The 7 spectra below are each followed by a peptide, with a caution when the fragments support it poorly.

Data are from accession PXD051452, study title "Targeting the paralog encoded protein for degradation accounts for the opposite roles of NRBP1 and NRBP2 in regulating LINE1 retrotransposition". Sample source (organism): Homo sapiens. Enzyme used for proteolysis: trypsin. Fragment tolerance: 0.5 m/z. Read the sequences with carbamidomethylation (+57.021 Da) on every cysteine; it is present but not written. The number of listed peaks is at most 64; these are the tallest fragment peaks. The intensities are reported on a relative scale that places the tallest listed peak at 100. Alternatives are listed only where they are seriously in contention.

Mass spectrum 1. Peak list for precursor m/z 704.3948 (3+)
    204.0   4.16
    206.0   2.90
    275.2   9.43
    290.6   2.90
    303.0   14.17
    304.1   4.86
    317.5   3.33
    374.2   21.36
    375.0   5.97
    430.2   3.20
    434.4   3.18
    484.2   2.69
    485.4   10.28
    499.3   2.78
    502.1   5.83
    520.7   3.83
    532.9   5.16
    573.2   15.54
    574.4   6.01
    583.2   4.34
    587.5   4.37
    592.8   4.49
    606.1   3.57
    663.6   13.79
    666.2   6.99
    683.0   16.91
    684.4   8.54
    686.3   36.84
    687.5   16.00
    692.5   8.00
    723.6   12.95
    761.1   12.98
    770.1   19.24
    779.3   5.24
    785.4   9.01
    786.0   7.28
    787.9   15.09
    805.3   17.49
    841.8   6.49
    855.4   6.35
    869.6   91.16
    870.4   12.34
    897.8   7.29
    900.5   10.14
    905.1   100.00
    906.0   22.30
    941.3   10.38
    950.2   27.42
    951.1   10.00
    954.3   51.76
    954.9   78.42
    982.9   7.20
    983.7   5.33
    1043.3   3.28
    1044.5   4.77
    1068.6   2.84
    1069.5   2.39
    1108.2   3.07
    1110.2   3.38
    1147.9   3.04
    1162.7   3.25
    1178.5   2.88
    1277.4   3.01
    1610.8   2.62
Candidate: VISELNGKNIE[+14.0157]DVIAQGIGK (0.55); VISE[+14.0157]LNGKNIEDVIAQGIGK (0.15); VISELNGK[+14.0157]NIEDVIAQGIGK (0.10)
Fragment matches (best match):
    204.0   4.16 [y2]
    206.0   2.90 [unassigned]
    275.2   9.43 [unassigned]
    290.6   2.90 [unassigned]
    303.0   14.17 [unassigned]
    304.1   4.86 [unassigned]
    317.5   3.33 [unassigned]
    374.2   21.36 [y4]
    375.0   5.97 [y4+i]
    430.2   3.20 [unassigned]
    434.4   3.18 [unassigned]
    484.2   2.69 [y5-18]
    485.4   10.28 [unassigned]
    499.3   2.78 [unassigned]
    502.1   5.83 [unassigned]
    520.7   3.83 [unassigned]
    532.9   5.16 [unassigned]
    573.2   15.54 [y6]
    574.4   6.01 [y6+i]
    583.2   4.34 [unassigned]
    587.5   4.37 [unassigned]
    592.8   4.49 [unassigned]
    606.1   3.57 [unassigned]
    663.6   13.79 [b12(2+)]
    666.2   6.99 [unassigned]
    683.0   16.91 [unassigned]
    684.4   8.54 [unassigned]
    686.3   36.84 [y7]
    687.5   16.00 [y7+i]
    692.5   8.00 [unassigned]
    723.6   12.95 [unassigned]
    761.1   12.98 [b14-18(2+)]
    770.1   19.24 [b14(2+)]
    779.3   5.24 [unassigned]
    785.4   9.01 [y8]
    786.0   7.28 [unassigned]
    787.9   15.09 [unassigned]
    805.3   17.49 [b15(2+)]
    841.8   6.49 [y16(2+)]
    855.4   6.35 [unassigned]
    869.6   91.16 [b16(2+)]
    870.4   12.34 [unassigned]
    897.8   7.29 [unassigned]
    900.5   10.14 [y9]
    905.1   100.00 [unassigned]
    906.0   22.30 [unassigned]
    941.3   10.38 [unassigned]
    950.2   27.42 [y18(2+)]
    951.1   10.00 [unassigned]
    954.3   51.76 [unassigned]
    954.9   78.42 [b18(2+)]
    982.9   7.20 [b19(2+)]
    983.7   5.33 [unassigned]
    1043.3   3.28 [unassigned]
    1044.5   4.77 [unassigned]
    1068.6   2.84 [b10]
    1069.5   2.39 [b10+i]
    1108.2   3.07 [unassigned]
    1110.2   3.38 [unassigned]
    1147.9   3.04 [unassigned]
    1162.7   3.25 [unassigned]
    1178.5   2.88 [unassigned]
    1277.4   3.01 [unassigned]
    1610.8   2.62 [unassigned]

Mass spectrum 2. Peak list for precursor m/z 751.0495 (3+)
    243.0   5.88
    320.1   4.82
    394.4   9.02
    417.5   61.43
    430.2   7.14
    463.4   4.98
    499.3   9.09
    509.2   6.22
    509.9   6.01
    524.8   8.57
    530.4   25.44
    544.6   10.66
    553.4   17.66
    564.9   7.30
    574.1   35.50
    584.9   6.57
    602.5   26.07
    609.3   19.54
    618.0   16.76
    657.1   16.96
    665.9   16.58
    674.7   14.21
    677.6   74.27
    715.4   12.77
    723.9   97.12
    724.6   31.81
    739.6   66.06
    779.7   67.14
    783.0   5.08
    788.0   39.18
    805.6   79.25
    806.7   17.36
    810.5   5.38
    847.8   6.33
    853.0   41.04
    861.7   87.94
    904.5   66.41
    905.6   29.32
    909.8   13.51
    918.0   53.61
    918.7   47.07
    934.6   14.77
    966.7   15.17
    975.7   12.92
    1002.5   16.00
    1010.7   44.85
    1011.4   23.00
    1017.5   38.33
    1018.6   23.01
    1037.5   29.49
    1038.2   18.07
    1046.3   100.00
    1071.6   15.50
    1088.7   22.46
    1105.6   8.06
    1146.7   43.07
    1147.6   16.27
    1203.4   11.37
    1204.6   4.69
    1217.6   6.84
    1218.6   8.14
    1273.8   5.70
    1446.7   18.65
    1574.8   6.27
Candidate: Q[+0.9840]SSEEIKQLM[+15.9949]GTVEELQKR with an M+1 precursor (0.30)
Fragment matches:
    243.0   5.88 [unassigned]
    320.1   4.82 [unassigned]
    394.4   9.02 [unassigned]
    417.5   61.43 [unassigned]
    430.2   7.14 [unassigned]
    463.4   4.98 [unassigned]
    499.3   9.09 [unassigned]
    509.2   6.22 [unassigned]
    509.9   6.01 [unassigned]
    524.8   8.57 [unassigned]
    530.4   25.44 [y9(2+)]
    544.6   10.66 [y4]
    553.4   17.66 [unassigned]
    564.9   7.30 [unassigned]
    574.1   35.50 [unassigned]
    584.9   6.57 [unassigned]
    602.5   26.07 [unassigned]
    609.3   19.54 [unassigned]
    618.0   16.76 [unassigned]
    657.1   16.96 [b6-18]
    665.9   16.58 [unassigned]
    674.7   14.21 [unassigned]
    677.6   74.27 [unassigned]
    715.4   12.77 [y12-18(2+)]
    723.9   97.12 [unassigned]
    724.6   31.81 [y12(2+)]
    739.6   66.06 [unassigned]
    779.7   67.14 [unassigned]
    783.0   5.08 [unassigned]
    788.0   39.18 [unassigned]
    805.6   79.25 [unassigned]
    806.7   17.36 [unassigned]
    810.5   5.38 [unassigned]
    847.8   6.33 [unassigned]
    853.0   41.04 [unassigned]
    861.7   87.94 [unassigned]
    904.5   66.41 [unassigned]
    905.6   29.32 [unassigned]
    909.8   13.51 [y15(2+)]
    918.0   53.61 [unassigned]
    918.7   47.07 [unassigned]
    934.6   14.77 [unassigned]
    966.7   15.17 [unassigned]
    975.7   12.92 [unassigned]
    1002.5   16.00 [y8]
    1010.7   44.85 [unassigned]
    1011.4   23.00 [unassigned]
    1017.5   38.33 [y17(2+)]
    1018.6   23.01 [unassigned]
    1037.5   29.49 [unassigned]
    1038.2   18.07 [unassigned]
    1046.3   100.00 [unassigned]
    1071.6   15.50 [unassigned]
    1088.7   22.46 [unassigned]
    1105.6   8.06 [unassigned]
    1146.7   43.07 [unassigned]
    1147.6   16.27 [unassigned]
    1203.4   11.37 [unassigned]
    1204.6   4.69 [unassigned]
    1217.6   6.84 [unassigned]
    1218.6   8.14 [unassigned]
    1273.8   5.70 [unassigned]
    1446.7   18.65 [unassigned]
    1574.8   6.27 [unassigned]

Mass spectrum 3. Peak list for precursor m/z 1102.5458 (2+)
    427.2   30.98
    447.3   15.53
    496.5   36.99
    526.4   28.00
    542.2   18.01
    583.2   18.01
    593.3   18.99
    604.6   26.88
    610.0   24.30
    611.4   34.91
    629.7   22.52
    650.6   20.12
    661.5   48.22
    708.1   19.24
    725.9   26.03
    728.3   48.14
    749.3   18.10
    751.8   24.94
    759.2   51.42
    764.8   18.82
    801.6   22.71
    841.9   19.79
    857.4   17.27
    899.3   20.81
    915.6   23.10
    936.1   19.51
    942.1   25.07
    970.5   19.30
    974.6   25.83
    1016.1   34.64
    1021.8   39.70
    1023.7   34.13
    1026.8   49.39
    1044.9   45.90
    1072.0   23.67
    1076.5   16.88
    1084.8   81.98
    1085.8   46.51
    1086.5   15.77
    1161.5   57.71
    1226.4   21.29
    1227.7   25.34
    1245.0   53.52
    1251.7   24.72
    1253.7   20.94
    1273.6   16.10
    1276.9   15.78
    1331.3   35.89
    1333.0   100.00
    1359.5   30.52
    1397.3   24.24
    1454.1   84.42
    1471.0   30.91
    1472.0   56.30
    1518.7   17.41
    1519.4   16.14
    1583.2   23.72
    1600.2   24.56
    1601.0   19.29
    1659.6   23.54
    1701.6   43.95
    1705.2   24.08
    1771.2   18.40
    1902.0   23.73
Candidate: TVTIW[+3.9949]EIINSEYFTAEQR (0.30)
Fragment matches:
    427.2   30.98 [unassigned]
    447.3   15.53 [unassigned]
    496.5   36.99 [unassigned]
    526.4   28.00 [unassigned]
    542.2   18.01 [unassigned]
    583.2   18.01 [unassigned]
    593.3   18.99 [unassigned]
    604.6   26.88 [y5]
    610.0   24.30 [unassigned]
    611.4   34.91 [unassigned]
    629.7   22.52 [unassigned]
    650.6   20.12 [unassigned]
    661.5   48.22 [unassigned]
    708.1   19.24 [unassigned]
    725.9   26.03 [unassigned]
    728.3   48.14 [unassigned]
    749.3   18.10 [unassigned]
    751.8   24.94 [y6]
    759.2   51.42 [unassigned]
    764.8   18.82 [unassigned]
    801.6   22.71 [unassigned]
    841.9   19.79 [unassigned]
    857.4   17.27 [unassigned]
    899.3   20.81 [unassigned]
    915.6   23.10 [unassigned]
    936.1   19.51 [unassigned]
    942.1   25.07 [unassigned]
    970.5   19.30 [unassigned]
    974.6   25.83 [unassigned]
    1016.1   34.64 [unassigned]
    1021.8   39.70 [unassigned]
    1023.7   34.13 [unassigned]
    1026.8   49.39 [unassigned]
    1044.9   45.90 [unassigned]
    1072.0   23.67 [unassigned]
    1076.5   16.88 [unassigned]
    1084.8   81.98 [unassigned]
    1085.8   46.51 [unassigned]
    1086.5   15.77 [unassigned]
    1161.5   57.71 [unassigned]
    1226.4   21.29 [unassigned]
    1227.7   25.34 [y10-17]
    1245.0   53.52 [y10]
    1251.7   24.72 [unassigned]
    1253.7   20.94 [unassigned]
    1273.6   16.10 [unassigned]
    1276.9   15.78 [unassigned]
    1331.3   35.89 [unassigned]
    1333.0   100.00 [unassigned]
    1359.5   30.52 [unassigned]
    1397.3   24.24 [unassigned]
    1454.1   84.42 [b12]
    1471.0   30.91 [y12]
    1472.0   56.30 [unassigned]
    1518.7   17.41 [unassigned]
    1519.4   16.14 [unassigned]
    1583.2   23.72 [unassigned]
    1600.2   24.56 [y13]
    1601.0   19.29 [unassigned]
    1659.6   23.54 [unassigned]
    1701.6   43.95 [unassigned]
    1705.2   24.08 [unassigned]
    1771.2   18.40 [unassigned]
    1902.0   23.73 [b16]

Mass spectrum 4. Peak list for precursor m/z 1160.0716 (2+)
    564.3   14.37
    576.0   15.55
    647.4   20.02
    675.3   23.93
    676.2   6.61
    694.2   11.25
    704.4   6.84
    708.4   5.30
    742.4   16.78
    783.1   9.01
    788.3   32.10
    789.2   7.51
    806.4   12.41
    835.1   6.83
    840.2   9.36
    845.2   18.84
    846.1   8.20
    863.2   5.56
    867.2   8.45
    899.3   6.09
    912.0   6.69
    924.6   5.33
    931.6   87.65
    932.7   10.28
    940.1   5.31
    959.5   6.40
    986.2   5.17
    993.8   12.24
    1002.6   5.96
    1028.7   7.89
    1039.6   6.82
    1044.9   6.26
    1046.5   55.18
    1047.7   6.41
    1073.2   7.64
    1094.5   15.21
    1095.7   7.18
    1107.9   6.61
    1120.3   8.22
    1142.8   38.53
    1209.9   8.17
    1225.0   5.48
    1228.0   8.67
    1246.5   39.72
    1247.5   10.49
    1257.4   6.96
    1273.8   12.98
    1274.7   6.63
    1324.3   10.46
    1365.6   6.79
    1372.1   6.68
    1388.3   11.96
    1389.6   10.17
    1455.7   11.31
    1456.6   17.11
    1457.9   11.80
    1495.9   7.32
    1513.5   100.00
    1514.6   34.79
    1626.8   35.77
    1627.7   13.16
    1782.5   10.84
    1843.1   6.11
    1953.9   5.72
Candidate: ELM[+31.9898]MGVLGPLSIDPNM[+15.9949]LNAQK (0.20); ELMM[+31.9898]GVLGPLSIDPNM[+15.9949]LNAQK (0.15)
Fragment matches (best match):
    564.3   14.37 [unassigned]
    576.0   15.55 [b5-18]
    647.4   20.02 [unassigned]
    675.3   23.93 [b6-18]
    676.2   6.61 [b6-18+i]
    694.2   11.25 [unassigned]
    704.4   6.84 [unassigned]
    708.4   5.30 [unassigned]
    742.4   16.78 [unassigned]
    783.1   9.01 [unassigned]
    788.3   32.10 [b7-18]
    789.2   7.51 [b7-18+i]
    806.4   12.41 [b7]
    835.1   6.83 [unassigned]
    840.2   9.36 [unassigned]
    845.2   18.84 [b8-18]
    846.1   8.20 [b8-18+i]
    863.2   5.56 [b8]
    867.2   8.45 [unassigned]
    899.3   6.09 [unassigned]
    912.0   6.69 [unassigned]
    924.6   5.33 [unassigned]
    931.6   87.65 [y8]
    932.7   10.28 [y8+i]
    940.1   5.31 [unassigned]
    959.5   6.40 [unassigned]
    986.2   5.17 [unassigned]
    993.8   12.24 [unassigned]
    1002.6   5.96 [unassigned]
    1028.7   7.89 [unassigned]
    1039.6   6.82 [unassigned]
    1044.9   6.26 [unassigned]
    1046.5   55.18 [y9]
    1047.7   6.41 [unassigned]
    1073.2   7.64 [unassigned]
    1094.5   15.21 [unassigned]
    1095.7   7.18 [unassigned]
    1107.9   6.61 [unassigned]
    1120.3   8.22 [unassigned]
    1142.8   38.53 [unassigned]
    1209.9   8.17 [unassigned]
    1225.0   5.48 [unassigned]
    1228.0   8.67 [unassigned]
    1246.5   39.72 [y11]
    1247.5   10.49 [y11+i]
    1257.4   6.96 [unassigned]
    1273.8   12.98 [b12]
    1274.7   6.63 [b12+i]
    1324.3   10.46 [unassigned]
    1365.6   6.79 [unassigned]
    1372.1   6.68 [unassigned]
    1388.3   11.96 [unassigned]
    1389.6   10.17 [unassigned]
    1455.7   11.31 [unassigned]
    1456.6   17.11 [y13]
    1457.9   11.80 [unassigned]
    1495.9   7.32 [y14-18]
    1513.5   100.00 [y14]
    1514.6   34.79 [y14+i]
    1626.8   35.77 [y15]
    1627.7   13.16 [y15+i]
    1782.5   10.84 [unassigned]
    1843.1   6.11 [unassigned]
    1953.9   5.72 [unassigned]

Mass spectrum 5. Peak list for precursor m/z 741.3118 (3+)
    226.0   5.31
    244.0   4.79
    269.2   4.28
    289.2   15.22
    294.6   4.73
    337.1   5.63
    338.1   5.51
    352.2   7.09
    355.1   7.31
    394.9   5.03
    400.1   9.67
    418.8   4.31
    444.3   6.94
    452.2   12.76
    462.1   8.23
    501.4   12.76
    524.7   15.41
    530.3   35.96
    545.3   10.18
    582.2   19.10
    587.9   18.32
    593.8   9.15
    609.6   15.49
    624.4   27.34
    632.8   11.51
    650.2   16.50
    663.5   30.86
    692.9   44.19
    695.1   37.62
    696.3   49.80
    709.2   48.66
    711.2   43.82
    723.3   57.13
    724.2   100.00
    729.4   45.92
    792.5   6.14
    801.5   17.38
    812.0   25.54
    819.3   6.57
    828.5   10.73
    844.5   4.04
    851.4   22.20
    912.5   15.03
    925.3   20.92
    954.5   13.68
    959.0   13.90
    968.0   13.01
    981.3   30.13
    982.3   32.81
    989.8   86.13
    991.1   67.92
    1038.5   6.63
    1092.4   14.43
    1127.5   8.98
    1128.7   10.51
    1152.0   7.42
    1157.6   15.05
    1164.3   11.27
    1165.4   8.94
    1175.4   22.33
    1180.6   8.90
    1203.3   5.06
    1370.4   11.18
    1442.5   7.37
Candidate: not identified

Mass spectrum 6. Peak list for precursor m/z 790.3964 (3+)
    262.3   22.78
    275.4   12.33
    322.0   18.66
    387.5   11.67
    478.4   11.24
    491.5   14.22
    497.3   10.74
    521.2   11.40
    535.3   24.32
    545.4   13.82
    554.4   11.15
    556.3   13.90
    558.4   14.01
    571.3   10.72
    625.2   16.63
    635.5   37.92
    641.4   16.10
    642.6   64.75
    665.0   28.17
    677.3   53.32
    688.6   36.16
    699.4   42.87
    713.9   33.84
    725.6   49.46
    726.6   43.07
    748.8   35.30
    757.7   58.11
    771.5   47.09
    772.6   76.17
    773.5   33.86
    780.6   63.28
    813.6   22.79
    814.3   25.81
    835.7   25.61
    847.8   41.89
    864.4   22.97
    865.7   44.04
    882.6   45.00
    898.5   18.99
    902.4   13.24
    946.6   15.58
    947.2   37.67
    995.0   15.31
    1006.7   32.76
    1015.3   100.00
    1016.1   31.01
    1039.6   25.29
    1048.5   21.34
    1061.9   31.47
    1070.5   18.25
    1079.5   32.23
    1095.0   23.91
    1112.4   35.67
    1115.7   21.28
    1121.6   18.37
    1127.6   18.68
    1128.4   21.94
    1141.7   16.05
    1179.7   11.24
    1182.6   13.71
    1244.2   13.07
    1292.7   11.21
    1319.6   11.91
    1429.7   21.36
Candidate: VLQHYQESDKGE[+14.0157]ELGPGNVQK (0.35); VLQHYQESDKGEE[+14.0157]LGPGNVQK (0.35); VLQHYQESDK[+14.0157]GEELGPGNVQK (0.10); VLQHYQESD[+14.0157]KGEELGPGNVQK (0.05)
Fragment matches (best match):
    262.3   22.78 [unassigned]
    275.4   12.33 [unassigned]
    322.0   18.66 [y6(2+)]
    387.5   11.67 [unassigned]
    478.4   11.24 [b4]
    491.5   14.22 [y14(3+)]
    497.3   10.74 [unassigned]
    521.2   11.40 [unassigned]
    535.3   24.32 [unassigned]
    545.4   13.82 [y5]
    554.4   11.15 [unassigned]
    556.3   13.90 [unassigned]
    558.4   14.01 [unassigned]
    571.3   10.72 [y11(2+)]
    625.2   16.63 [y6-17]
    635.5   37.92 [y12(2+)]
    641.4   16.10 [b5]
    642.6   64.75 [y6]
    665.0   28.17 [unassigned]
    677.3   53.32 [y18(3+)]
    688.6   36.16 [unassigned]
    699.4   42.87 [y7]
    713.9   33.84 [unassigned]
    725.6   49.46 [unassigned]
    726.6   43.07 [unassigned]
    748.8   35.30 [unassigned]
    757.7   58.11 [y20(3+)]
    771.5   47.09 [unassigned]
    772.6   76.17 [unassigned]
    773.5   33.86 [unassigned]
    780.6   63.28 [unassigned]
    813.6   22.79 [unassigned]
    814.3   25.81 [unassigned]
    835.7   25.61 [unassigned]
    847.8   41.89 [unassigned]
    864.4   22.97 [b15(2+)]
    865.7   44.04 [unassigned]
    882.6   45.00 [unassigned]
    898.5   18.99 [b7]
    902.4   13.24 [unassigned]
    946.6   15.58 [y17(2+)]
    947.2   37.67 [unassigned]
    995.0   15.31 [unassigned]
    1006.7   32.76 [unassigned]
    1015.3   100.00 [y18(2+)]
    1016.1   31.01 [unassigned]
    1039.6   25.29 [unassigned]
    1048.5   21.34 [b19(2+)]
    1061.9   31.47 [unassigned]
    1070.5   18.25 [unassigned]
    1079.5   32.23 [y19(2+)]
    1095.0   23.91 [unassigned]
    1112.4   35.67 [b20(2+)]
    1115.7   21.28 [unassigned]
    1121.6   18.37 [unassigned]
    1127.6   18.68 [unassigned]
    1128.4   21.94 [unassigned]
    1141.7   16.05 [y11]
    1179.7   11.24 [unassigned]
    1182.6   13.71 [unassigned]
    1244.2   13.07 [unassigned]
    1292.7   11.21 [unassigned]
    1319.6   11.91 [unassigned]
    1429.7   21.36 [unassigned]

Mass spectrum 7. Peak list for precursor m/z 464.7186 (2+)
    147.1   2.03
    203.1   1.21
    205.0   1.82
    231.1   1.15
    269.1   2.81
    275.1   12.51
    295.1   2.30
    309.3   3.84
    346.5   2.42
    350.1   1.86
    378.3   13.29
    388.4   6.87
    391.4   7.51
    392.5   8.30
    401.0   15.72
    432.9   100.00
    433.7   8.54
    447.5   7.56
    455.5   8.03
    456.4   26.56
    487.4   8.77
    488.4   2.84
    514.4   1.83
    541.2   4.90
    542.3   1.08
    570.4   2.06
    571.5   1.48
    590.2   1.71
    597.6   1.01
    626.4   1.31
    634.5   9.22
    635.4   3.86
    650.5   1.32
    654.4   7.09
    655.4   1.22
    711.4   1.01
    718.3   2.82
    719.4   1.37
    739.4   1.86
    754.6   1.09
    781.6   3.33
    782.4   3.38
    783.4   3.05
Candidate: M[+15.9949]MM[+31.9898]VLGAK (0.70); M[+15.9949]M[+31.9898]MVLGAK (0.15); MM[+15.9949]M[+31.9898]VLGAK (0.05)
Fragment matches (best match):
    147.1   2.03 [y1]
    203.1   1.21 [unassigned]
    205.0   1.82 [unassigned]
    231.1   1.15 [unassigned]
    269.1   2.81 [unassigned]
    275.1   12.51 [y3]
    295.1   2.30 [unassigned]
    309.3   3.84 [unassigned]
    346.5   2.42 [unassigned]
    350.1   1.86 [unassigned]
    378.3   13.29 [unassigned]
    388.4   6.87 [y4]
    391.4   7.51 [y7(2+)]
    392.5   8.30 [unassigned]
    401.0   15.72 [unassigned]
    432.9   100.00 [unassigned]
    433.7   8.54 [unassigned]
    447.5   7.56 [unassigned]
    455.5   8.03 [precursor-18(2+)]
    456.4   26.56 [unassigned]
    487.4   8.77 [y5]
    488.4   2.84 [y5+i]
    514.4   1.83 [unassigned]
    541.2   4.90 [b4]
    542.3   1.08 [b4+i]
    570.4   2.06 [unassigned]
    571.5   1.48 [unassigned]
    590.2   1.71 [unassigned]
    597.6   1.01 [unassigned]
    626.4   1.31 [unassigned]
    634.5   9.22 [unassigned]
    635.4   3.86 [unassigned]
    650.5   1.32 [unassigned]
    654.4   7.09 [b5]
    655.4   1.22 [b5+i]
    711.4   1.01 [b6]
    718.3   2.82 [unassigned]
    719.4   1.37 [unassigned]
    739.4   1.86 [unassigned]
    754.6   1.09 [unassigned]
    781.6   3.33 [y7]
    782.4   3.38 [b7]
    783.4   3.05 [unassigned]